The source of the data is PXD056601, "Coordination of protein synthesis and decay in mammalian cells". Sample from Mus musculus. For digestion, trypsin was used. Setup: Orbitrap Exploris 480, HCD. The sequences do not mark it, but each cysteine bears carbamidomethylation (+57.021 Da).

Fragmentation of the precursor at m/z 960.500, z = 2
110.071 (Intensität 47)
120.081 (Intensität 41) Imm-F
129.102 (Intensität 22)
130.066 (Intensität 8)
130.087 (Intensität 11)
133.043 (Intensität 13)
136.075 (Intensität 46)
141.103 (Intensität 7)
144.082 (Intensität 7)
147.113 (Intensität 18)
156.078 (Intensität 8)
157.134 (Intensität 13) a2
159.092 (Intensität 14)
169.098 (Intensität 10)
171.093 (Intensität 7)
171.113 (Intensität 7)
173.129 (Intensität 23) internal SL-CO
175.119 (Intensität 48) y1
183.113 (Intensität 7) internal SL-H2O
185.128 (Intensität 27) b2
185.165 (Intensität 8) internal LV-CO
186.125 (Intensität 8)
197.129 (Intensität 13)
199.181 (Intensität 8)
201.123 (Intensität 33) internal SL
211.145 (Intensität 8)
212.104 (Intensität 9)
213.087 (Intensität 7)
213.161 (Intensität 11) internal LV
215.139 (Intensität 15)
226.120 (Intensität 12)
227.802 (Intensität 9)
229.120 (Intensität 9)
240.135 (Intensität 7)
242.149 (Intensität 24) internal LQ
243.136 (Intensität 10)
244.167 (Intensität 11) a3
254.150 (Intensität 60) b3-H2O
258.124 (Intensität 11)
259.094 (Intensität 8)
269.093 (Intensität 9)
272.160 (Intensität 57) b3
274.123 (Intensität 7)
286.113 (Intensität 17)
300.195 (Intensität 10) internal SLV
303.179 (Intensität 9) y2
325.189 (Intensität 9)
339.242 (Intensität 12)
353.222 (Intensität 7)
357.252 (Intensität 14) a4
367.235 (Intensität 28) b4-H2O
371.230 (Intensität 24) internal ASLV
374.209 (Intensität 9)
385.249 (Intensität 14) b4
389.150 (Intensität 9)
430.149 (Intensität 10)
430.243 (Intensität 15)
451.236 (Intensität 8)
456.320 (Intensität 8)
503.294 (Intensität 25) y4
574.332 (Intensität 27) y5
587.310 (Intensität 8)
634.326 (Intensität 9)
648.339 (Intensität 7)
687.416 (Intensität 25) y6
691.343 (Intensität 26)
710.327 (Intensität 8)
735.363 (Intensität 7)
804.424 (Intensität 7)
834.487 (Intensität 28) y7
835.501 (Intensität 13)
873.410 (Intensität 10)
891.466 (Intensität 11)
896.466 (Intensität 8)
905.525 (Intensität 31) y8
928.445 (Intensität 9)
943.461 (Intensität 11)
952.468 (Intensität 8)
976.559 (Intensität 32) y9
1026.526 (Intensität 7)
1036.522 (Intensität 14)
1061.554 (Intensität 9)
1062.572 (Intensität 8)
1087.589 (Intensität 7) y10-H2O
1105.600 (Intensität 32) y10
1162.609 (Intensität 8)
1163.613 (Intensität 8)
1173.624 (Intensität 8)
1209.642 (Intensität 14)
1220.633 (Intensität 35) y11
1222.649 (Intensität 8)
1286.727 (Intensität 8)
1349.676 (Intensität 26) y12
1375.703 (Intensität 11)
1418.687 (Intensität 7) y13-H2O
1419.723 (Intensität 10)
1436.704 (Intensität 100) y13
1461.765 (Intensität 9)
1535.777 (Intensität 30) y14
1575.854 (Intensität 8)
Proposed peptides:
1. IASLVSEDEAAFLASLQR | 0.90
Mods: none | Elemental formula: C84H138N22O29 | Explained intensity: 54% | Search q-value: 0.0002 | Protein: Alanine--tRNA ligase, mitochondrial (Aars2, Q14CH7) | Taxon: Mus musculus | Observed mass: 1918.985 Da